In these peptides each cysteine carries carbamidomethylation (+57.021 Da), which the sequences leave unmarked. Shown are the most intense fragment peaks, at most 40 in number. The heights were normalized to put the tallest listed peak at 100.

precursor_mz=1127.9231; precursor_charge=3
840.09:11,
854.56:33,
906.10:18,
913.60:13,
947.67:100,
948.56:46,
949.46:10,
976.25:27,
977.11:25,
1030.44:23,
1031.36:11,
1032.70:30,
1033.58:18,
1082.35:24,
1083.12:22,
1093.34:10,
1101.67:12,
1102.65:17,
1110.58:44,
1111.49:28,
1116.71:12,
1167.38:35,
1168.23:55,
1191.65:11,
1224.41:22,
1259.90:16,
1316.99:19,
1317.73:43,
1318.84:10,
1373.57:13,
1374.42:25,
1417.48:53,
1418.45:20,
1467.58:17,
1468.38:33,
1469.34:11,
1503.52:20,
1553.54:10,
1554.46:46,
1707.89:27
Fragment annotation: 947.67 (y18^2), 976.25 (y19^2 +G), 1032.70 (y20^2 +I), 1082.35 (y21^2 +V), 1167.38 (y23^2 +GI), 1316.99 (y26^2 +DAL), 1373.57 (y27^2 +L), 1467.58 (y29^2 +TS), 1553.54 (y31^2 +TA), 1116.71 (y10-H2O), 1191.65 (a12), 840.09 (y16^2 or y25^3)
Peptide call: YLTATSLDALGIVIGNTPSSGTDINQPIHDLGK - probable
Chemical formula: C148H241N39O51 | Precursor error: +0.3 ppm | Explained intensity: 30% | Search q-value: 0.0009 | Protein: WSC domain-containing protein (CHLRE_04g222402v5, A0A2K3DUC6) | Location: 326-358 | Observed mass: 3380.747 Da | Residues whose order the peaks leave open: Y1-L2, T3-A4, T5-S6, D8-L10, G11-I12, N16-K33

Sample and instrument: Species of origin: Chlamydomonas reinhardtii. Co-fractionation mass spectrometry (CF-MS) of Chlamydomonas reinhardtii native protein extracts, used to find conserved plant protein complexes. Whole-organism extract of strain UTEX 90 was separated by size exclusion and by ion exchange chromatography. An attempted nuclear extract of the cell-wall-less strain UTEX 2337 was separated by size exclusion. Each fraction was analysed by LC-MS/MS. Sample conditions: run type: fraction series; strain: UTEX 2337 (cell wall-less); material: whole cells; extract: nuclear extract (CelLytic PN kit); method: size exclusion fractionation (BioSep-SEC-s4000), Orbitrap Fusion; fraction: 14. The digesting enzyme was trypsin. Low-resolution MS/MS; allow 0.5 m/z on fragment masses.